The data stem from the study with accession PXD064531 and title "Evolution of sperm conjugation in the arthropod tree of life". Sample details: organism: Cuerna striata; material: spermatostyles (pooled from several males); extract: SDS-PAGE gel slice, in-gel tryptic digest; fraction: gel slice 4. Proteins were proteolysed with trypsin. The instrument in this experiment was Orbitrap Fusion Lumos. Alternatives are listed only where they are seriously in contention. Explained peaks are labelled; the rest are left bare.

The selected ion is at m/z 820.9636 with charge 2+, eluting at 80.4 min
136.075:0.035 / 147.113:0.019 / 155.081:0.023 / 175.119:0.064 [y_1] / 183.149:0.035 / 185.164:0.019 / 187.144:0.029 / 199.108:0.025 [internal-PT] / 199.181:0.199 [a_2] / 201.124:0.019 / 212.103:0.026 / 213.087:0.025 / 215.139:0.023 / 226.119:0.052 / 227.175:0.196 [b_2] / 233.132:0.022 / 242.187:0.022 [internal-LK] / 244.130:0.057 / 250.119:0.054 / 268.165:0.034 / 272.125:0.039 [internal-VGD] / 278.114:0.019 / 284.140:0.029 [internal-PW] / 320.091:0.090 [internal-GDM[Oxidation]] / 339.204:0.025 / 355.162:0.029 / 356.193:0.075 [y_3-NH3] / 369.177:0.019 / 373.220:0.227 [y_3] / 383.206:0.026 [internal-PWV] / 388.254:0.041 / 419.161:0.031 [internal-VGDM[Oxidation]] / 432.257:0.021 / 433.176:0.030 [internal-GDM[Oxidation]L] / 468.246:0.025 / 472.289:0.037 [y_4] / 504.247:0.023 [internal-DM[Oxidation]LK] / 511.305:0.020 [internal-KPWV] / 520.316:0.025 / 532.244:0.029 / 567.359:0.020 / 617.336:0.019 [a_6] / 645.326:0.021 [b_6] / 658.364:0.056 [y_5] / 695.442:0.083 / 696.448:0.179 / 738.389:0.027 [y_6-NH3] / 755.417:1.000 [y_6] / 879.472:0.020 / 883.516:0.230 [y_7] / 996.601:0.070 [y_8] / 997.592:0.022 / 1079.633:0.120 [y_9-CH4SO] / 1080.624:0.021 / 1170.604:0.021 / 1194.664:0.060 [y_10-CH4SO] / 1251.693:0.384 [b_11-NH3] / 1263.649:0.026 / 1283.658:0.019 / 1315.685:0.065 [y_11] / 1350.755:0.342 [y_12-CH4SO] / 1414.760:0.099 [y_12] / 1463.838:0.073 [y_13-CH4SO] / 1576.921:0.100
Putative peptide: ILVGDM[Oxidation]LKPWVPTR (prob. 0.99)
Mods: oxidation on M6
Molecular formula: C76H125N19O19S
Error: +0.4 ppm
Share of listed intensity explained: 75%
Bonds covered: 9 of 13
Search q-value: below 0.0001
Neutral mass: 1639.913 Da
Residues the ladder does not order: G4-M6, P12-T13